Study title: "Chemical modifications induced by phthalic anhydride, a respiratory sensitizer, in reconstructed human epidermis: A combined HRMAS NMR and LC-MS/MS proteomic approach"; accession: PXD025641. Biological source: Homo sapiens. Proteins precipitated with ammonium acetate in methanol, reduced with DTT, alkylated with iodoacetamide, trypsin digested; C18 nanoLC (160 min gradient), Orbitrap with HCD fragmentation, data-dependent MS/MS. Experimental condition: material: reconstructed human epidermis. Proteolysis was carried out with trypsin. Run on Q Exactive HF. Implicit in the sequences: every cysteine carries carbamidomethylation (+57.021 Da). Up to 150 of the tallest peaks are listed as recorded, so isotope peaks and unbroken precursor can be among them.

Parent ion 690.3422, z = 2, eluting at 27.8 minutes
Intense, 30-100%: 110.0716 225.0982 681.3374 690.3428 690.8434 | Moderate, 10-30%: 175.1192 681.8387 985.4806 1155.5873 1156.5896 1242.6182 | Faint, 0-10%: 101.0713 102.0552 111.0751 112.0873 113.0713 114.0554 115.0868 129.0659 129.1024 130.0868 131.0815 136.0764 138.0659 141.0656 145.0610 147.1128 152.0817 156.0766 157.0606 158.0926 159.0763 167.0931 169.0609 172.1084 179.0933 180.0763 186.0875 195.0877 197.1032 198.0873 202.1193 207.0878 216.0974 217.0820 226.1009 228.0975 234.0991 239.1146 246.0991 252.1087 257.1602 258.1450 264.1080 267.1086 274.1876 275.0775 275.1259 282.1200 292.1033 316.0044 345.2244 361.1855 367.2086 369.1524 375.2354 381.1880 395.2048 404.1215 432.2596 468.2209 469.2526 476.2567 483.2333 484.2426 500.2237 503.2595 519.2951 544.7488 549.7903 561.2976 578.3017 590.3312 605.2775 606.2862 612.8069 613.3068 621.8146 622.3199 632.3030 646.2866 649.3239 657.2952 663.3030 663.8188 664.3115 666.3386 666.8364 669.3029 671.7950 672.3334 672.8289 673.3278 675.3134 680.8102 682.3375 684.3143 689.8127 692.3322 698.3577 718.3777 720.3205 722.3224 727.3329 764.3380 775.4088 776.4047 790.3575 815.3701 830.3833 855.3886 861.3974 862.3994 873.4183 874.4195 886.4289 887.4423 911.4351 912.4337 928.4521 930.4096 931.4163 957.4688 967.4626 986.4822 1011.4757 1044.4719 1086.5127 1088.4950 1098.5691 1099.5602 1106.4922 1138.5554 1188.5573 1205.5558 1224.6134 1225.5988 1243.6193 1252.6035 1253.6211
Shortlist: {"HSGIGH(ox)GQASSAVR": "moderate, 75%"}
Fragment annotation: 101.0713 -> imm Q, 110.0716 -> imm H, 111.0751 -> imm H 13C, 112.0873 -> imm R-NH3, 131.0815 -> internal AS-CO, 141.0656 -> internal AS-H2O, 145.0610 -> internal SG, 158.0926 -> y1-NH3, 159.0763 -> internal AS, 175.1192 -> y1, 186.0875 -> internal GQ, 197.1032 -> a2, 207.0878 -> b2-H2O, 225.0982 -> b2, 226.1009 -> b2 13C, 257.1602 -> y2-NH3, 258.1450 -> internal SGI, 264.1080 -> b3-H2O, 274.1876 -> y2, 282.1200 -> b3, 345.2244 -> y3, 367.2086 -> a4, 381.1880 -> internal GIGH(ox), 395.2048 -> b4, 432.2596 -> y4, 484.2426 -> y10-H2O^2, 519.2951 -> y5, 544.7488 -> b12-H2O^2, 549.7903 -> y11^2, 578.3017 -> y12^2, 590.3312 -> y6, 605.2775 -> b6, 606.2862 -> b6 13C, 612.8069 -> y13-H2O^2, 613.3068 -> y13-H2O^2 13C, 621.8146 -> y13^2, 622.3199 -> y13^2 13C, 681.3374 -> parent-H2O^2, 681.8387 -> parent-H2O^2 13C, 682.3375 -> parent-H2O^2 13C2, 690.3428 -> parent^2, 690.8434 -> parent^2 13C, 718.3777 -> y7, 775.4088 -> y8, 790.3575 -> b8, 861.3974 -> b9, 862.3994 -> b9 13C, 911.4351 -> y9-NH3, 912.4337 -> y9-NH3 13C, 928.4521 -> y9, 930.4096 -> b10-H2O, 931.4163 -> b10-H2O 13C, 967.4626 -> y10-H2O, 985.4806 -> y10, 986.4822 -> y10 13C, 1088.4950 -> b12-H2O, 1098.5691 -> y11, 1106.4922 -> b12, 1138.5554 -> y12-NH3, 1155.5873 -> y12, 1156.5896 -> y12 13C, 1188.5573 -> b13-NH3, 1205.5558 -> b13, 1224.6134 -> y13-H2O, 1225.5988 -> y13-NH3, 1242.6182 -> y13, 1243.6193 -> y13 13C